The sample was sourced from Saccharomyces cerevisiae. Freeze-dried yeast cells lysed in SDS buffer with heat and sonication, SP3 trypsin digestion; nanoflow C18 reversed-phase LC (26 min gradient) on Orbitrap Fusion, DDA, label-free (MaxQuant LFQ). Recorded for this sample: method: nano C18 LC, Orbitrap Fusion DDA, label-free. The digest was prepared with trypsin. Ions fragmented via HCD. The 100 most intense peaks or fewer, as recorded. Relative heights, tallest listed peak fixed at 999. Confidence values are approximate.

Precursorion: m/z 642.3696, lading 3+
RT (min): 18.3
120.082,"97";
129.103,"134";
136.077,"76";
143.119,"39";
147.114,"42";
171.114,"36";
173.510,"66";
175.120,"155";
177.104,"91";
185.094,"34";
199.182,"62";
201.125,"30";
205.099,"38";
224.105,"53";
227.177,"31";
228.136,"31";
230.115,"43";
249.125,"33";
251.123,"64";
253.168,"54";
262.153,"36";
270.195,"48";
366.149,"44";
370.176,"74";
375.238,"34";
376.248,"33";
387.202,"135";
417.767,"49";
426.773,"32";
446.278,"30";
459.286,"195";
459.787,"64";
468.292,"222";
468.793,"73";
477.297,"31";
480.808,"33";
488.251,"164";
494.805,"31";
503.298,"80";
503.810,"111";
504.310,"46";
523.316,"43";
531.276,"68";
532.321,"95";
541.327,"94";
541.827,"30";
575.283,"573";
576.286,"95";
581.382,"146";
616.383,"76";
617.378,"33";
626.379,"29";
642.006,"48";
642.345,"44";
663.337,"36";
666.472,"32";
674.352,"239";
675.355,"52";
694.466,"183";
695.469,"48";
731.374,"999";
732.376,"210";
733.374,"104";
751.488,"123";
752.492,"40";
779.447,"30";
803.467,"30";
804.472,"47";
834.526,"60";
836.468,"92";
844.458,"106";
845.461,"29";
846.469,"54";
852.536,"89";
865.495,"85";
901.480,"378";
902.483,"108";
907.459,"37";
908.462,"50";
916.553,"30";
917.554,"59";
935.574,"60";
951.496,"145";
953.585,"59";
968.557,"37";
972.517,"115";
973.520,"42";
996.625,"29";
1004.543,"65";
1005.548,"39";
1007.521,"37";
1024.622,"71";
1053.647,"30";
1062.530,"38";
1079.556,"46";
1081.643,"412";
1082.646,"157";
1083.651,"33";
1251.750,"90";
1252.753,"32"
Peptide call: IRPTLIGTTAGLGVSTPDR
Assignment confidence: 0.99
Could also be: none
Error: +6.6 ppm | Explained intensity: 71% | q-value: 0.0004 | Peptide ends: one end was not made by the enzyme | Order not fixed by the main ion series: I1-R2, P3-T4, P17-D18
Ions assigned: int(IG-CO) 143.119; int(IG) 171.114; y1 175.120; int(LI-CO) 199.182; int(LI) 227.177; int(GLG) 228.136; int(TAG) 230.115; b2-NH3 253.168; b2 270.195; y3-NH3 370.176; b7²⁺ 376.248; y3 387.202; b8-H2O²⁺ 417.767; b8²⁺ 426.773; b4 468.292; b9²⁺ 477.297; y4 488.251; b10-H2O²⁺ 503.810; b10-H2O²⁺ 13C 504.310; b11-H2O²⁺ 532.321; b11²⁺ 541.327; b11²⁺ 13C 541.827; y5 575.283; y5 13C 576.286; b5 581.382; b13-H2O²⁺ 617.378; b13²⁺ 626.379; a6 666.472; y6 674.352; y6 13C 675.355; b6 694.466; b6 13C 695.469; y7 731.374; y7 13C 732.376; y7 13C2 733.374; b7 751.488; b7 13C 752.492; b8-H2O 834.526; y8 844.458; y8 13C 845.461; b8 852.536; y9 901.480; y9 13C 902.483; b9-H2O 935.574; b9 953.585; y10 972.517; y10 13C 973.520; a10 996.625; b10 1024.622; a11 1053.647; b11 1081.643; b11 13C 1082.646; b11 13C2 1083.651; b13 1251.750; b13 13C 1252.753